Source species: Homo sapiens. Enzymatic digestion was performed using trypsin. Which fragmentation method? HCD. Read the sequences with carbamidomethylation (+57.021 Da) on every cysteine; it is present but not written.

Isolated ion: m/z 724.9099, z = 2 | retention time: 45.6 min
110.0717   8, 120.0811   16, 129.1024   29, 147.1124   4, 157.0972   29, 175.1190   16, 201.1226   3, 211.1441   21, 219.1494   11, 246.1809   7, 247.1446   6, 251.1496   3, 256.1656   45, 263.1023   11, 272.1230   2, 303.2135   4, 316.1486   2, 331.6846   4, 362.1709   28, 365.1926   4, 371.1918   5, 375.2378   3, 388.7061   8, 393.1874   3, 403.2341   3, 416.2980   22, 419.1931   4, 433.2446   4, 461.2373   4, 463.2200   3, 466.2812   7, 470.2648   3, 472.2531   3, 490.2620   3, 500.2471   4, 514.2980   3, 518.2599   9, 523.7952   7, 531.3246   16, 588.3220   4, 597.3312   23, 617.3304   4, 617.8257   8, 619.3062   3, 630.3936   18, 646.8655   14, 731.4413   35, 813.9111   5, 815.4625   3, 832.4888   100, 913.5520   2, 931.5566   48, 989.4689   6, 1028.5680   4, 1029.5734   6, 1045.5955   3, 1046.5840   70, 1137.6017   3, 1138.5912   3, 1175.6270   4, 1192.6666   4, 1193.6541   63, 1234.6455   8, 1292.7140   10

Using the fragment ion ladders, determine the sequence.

In neutral form, the 2+ precursor at m/z 724.9099 has a mass of 1447.805 Da.

y ladder, read from the C-terminal end, beginning with water plus a proton (19.018):
y1 175.1190: +156.1012 = R
y2 303.2135: +128.0945 = K
y3 416.2980: +113.0845 = L/I
y4 531.3246: +115.0266 = D
y5 630.3936: +99.0690 = V
y6 731.4413: +101.0477 = T
y7 832.4888: +101.0475 = T
y8 931.5566: +99.0678 = V
y9 1046.5840: +115.0274 = a gap consistent with D
y10 1193.6541: +147.0701 = F
y11 1292.7140: +99.0599 = V
From the final y ion to the whole peptide (MH+): 156.10 = maybe R, or G + V; order not shown

b ladder (N-terminus first), start = proton (1.007):
b ion 157.0972: +156.0899 = maybe R, or G + V; order not shown
b ion 256.1656: +99.0684 = V
b ion 403.2341: +147.0685 = F
b ion 518.2599: +115.0258 = a gap consistent with D
b ion 617.3304: +99.0705 = V

From these steps alone: <156.0899>VF<115.0258>VTTVDLKR. Each L may be isoleucine.

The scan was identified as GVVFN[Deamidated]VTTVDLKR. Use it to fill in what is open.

- GV: calculated 156.090, observed 156.0899
- N[Deamidated]: calculated 115.027, observed 115.0258
The peptide's calculated mass is 1447.803 Da.

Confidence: very strong, 99%
Fragment assignments: 120.08 is imm(F) | 129.10 is a2 | 157.10 is b2 | 175.12 is y1 | 201.12 is int(VT) | 219.15 is int(VF-CO) | 247.14 is int(VF) | 256.17 is b3 | 263.10 is int(FN[Deamidated]) | 303.21 is y2 | 316.15 is int(N[Deamidated]VT) | 362.17 is int(VFN[Deamidated]) | 375.24 is a4 | 403.23 is b4 | 416.30 is y3 | 461.24 is int(VVFN[Deamidated]) | 463.22 is int(FN[Deamidated]VT) | 466.28 is y8^2 | 500.25 is b5-H2O | 514.30 is y4-NH3 | 518.26 is b5 | 523.80 is y9^2 | 531.32 is y4 | 588.32 is y10-H2O^2 | 597.33 is y10^2 | 617.33 is b6 | 630.39 is y5 | 646.87 is y11^2 | 731.44 is y6 | 815.46 is y7-NH3 | 832.49 is y7 | 913.55 is y8-H2O | 931.56 is y8 | 1028.57 is y9-H2O | 1046.58 is y9 | 1193.65 is y10 | 1292.71 is y11